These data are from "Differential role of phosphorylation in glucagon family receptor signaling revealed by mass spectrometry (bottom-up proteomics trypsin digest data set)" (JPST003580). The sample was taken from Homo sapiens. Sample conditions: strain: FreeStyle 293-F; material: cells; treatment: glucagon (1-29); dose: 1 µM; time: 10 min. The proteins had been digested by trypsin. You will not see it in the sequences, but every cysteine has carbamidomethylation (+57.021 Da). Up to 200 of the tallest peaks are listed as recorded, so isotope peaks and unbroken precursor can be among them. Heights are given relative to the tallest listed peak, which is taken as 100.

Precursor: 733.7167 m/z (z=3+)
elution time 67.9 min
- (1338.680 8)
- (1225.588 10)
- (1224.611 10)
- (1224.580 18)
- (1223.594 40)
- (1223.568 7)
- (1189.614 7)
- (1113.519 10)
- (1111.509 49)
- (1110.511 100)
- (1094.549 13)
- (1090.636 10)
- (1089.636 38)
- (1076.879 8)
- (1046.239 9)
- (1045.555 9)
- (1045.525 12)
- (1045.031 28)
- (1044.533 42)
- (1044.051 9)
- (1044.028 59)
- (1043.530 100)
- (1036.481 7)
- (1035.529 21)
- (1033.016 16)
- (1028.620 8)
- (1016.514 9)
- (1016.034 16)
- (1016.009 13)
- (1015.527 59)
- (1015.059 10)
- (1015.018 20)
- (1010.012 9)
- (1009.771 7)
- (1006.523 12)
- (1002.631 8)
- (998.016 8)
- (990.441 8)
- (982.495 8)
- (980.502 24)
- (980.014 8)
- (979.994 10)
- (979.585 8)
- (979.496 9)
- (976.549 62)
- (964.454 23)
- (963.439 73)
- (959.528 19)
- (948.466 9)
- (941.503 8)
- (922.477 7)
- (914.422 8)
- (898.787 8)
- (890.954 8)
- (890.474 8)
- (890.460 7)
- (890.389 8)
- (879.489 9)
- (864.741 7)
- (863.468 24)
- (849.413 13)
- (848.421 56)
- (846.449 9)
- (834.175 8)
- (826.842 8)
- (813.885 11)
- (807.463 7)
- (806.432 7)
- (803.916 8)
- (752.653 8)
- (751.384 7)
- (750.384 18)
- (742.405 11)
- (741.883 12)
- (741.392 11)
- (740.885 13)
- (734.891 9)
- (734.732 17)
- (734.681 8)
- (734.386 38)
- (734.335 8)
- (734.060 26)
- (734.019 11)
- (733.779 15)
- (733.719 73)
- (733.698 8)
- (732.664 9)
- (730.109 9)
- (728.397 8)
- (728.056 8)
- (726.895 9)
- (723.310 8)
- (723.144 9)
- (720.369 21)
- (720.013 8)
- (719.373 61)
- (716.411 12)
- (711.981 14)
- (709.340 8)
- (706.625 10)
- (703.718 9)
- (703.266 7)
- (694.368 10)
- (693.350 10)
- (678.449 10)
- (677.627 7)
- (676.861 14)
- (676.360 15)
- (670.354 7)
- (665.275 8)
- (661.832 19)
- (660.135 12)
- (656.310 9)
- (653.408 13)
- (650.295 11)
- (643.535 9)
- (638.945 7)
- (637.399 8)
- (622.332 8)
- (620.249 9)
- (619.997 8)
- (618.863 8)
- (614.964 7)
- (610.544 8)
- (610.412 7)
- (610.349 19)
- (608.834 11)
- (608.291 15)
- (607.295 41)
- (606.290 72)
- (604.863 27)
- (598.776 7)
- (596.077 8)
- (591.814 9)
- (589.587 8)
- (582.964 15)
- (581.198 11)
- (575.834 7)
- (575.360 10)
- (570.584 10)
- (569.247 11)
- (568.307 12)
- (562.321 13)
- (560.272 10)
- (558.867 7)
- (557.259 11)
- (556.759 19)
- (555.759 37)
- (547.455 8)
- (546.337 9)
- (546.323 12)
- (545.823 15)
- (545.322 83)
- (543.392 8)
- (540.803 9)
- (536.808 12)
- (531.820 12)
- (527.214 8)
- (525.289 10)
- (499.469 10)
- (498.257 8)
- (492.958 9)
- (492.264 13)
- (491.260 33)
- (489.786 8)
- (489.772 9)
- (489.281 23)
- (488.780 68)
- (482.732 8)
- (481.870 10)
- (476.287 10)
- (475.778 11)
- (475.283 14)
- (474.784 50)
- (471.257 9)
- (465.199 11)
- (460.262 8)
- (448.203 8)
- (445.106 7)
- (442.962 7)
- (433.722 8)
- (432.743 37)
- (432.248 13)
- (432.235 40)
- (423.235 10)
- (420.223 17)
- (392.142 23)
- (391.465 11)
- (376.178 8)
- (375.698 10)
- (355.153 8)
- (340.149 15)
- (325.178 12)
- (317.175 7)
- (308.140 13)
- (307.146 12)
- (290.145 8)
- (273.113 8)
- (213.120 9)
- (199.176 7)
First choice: LGANSGLHIIIFDEIDAICK
Match probability: 99%
Alternatives: -
PTMs: only the fixed ones
Mass error: -5.6 ppm
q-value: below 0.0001
From protein: Vesicle-fusing ATPase (NSF, P46459)
Location: 316-335
Protein's organism: Homo sapiens
Precursor neutral mass: 2198.128 Da
Peak labels:
m/z 307.146: y2
m/z 420.223: y3
m/z 491.260: y4
m/z 606.290: y5
m/z 719.373: y6
m/z 848.421: y7
m/z 963.439: y8
m/z 1110.511: y9
m/z 555.759: y9(2+)
m/z 1223.594: y10
m/z 922.477: y16(2+)
m/z 979.496: y17(2+)
m/z 1015.018: y18(2+)
m/z 1043.530: y19(2+)
m/z 750.384: b8
m/z 375.698: b8(2+)
m/z 863.468: b9
m/z 432.235: b9(2+)
m/z 976.549: b10
m/z 488.780: b10(2+)
m/z 1089.636: b11
m/z 545.322: b11(2+)
m/z 618.863: b12(2+)
m/z 676.360: b13(2+)
m/z 740.885: b14(2+)
m/z 890.460: b17(2+)
m/z 1006.523: y18-NH3(2+)
m/z 846.449: b9-NH3
m/z 423.235: b9-H2O(2+)
m/z 959.528: b10-NH3
m/z 536.808: b11-NH3(2+)
m/z 610.349: b12-NH3(2+)
m/z 733.719: p(3+)
m/z 392.142: int. FDE
m/z 489.281: b10(2+) 13C
m/z 489.786: b10(2+) 13C2
m/z 492.264: y4 13C
m/z 545.823: b11(2+) 13C
m/z 546.323: b11(2+) 13C2
m/z 607.295: y5 13C
m/z 676.861: b13(2+) 13C
m/z 734.060: p(3+) 13C
m/z 741.392: b14(2+) 13C
m/z 751.384: b8 13C
m/z 890.954: b17(2+) 13C
m/z 979.994: y17(2+) 13C
m/z 980.502: y17(2+) 13C2
m/z 1044.028: y19(2+) 13C
m/z 1044.533: y19(2+) 13C2
m/z 1045.031: y19(2+) 13C3
m/z 1090.636: b11 13C
m/z 1111.509: y9 13C